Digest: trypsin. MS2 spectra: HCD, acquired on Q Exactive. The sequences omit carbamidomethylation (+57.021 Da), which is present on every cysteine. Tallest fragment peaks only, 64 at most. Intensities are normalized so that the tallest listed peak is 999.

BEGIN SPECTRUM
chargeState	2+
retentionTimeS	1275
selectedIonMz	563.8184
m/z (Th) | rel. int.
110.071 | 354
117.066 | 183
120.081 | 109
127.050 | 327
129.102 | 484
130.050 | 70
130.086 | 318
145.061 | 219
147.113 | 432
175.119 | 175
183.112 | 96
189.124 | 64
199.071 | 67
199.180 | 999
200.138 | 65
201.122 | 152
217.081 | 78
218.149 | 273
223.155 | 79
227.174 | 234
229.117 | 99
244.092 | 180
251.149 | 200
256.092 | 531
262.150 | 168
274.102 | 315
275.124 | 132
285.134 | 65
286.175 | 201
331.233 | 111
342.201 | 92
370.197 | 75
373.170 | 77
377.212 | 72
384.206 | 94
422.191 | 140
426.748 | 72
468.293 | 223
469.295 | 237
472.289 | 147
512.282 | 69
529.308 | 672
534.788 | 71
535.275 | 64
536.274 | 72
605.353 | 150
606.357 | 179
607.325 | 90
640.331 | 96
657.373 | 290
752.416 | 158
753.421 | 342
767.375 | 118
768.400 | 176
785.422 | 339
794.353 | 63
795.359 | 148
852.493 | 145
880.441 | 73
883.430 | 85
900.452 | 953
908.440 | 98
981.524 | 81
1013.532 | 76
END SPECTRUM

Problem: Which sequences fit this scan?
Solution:
* LIDQQGPISR | 90%

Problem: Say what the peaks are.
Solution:
175.119 → y1
199.180 → a2
227.174 → b2
262.150 → y2
342.201 → b3
472.289 → y4
512.282 → y5-NH3
529.308 → y5
768.400 → y7-NH3
785.422 → y7
883.430 → y8-NH3
900.452 → y8
1013.532 → y9